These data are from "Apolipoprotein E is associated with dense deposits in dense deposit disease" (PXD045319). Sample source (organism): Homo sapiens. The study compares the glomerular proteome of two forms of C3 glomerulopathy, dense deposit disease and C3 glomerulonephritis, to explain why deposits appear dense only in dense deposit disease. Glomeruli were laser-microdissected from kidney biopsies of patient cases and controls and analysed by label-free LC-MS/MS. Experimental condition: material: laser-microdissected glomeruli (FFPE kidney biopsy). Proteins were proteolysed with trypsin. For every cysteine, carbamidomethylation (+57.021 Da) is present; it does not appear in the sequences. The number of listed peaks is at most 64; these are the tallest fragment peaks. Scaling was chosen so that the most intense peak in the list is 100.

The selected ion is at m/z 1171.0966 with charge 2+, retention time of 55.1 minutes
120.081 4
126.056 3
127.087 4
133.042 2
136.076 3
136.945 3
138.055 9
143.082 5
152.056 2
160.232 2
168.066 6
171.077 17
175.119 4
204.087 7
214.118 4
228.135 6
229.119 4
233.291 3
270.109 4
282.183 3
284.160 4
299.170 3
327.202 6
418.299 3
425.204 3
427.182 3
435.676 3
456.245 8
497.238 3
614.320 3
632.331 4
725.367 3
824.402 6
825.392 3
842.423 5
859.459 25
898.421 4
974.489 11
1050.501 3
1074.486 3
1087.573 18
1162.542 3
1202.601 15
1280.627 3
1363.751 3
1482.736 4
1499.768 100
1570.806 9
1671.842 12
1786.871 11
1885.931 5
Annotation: 175.119 is y1 +R | 632.331 is y5 | 859.459 is y7 +QV | 974.489 is y8 +N[Deamidated] | 1087.573 is y9 +L | 1202.601 is y10 +D | 1499.768 is y13 +PTV | 1570.806 is y14 +A | 1671.842 is y15 +T | 1786.871 is y16 +D | 1885.931 is y17 +V | 228.135 is b2 +LN | 327.202 is b3 +V | 456.245 is b4 +E | 842.423 is b8 | 1482.736 is b14 | 614.320 is y5-H2O | 824.402 is b8-H2O | 825.392 is b8-NH3 | 214.118 is int NV | 229.119 is int VE
Plausible peptides:
1. LNVEVDTAPTVDLN[Deamidated]QVLNETR | 95%
Molecular formula: C99H165N27O38; Calculated monoisotopic mass: 2340.1809 Da; Mass error: -1.0 ppm; Matched intensity: 68%; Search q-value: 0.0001; From protein: Keratin, type I cuticular Ha4 (KRT34, O76011); Position in protein: 209-229; Species: Homo sapiens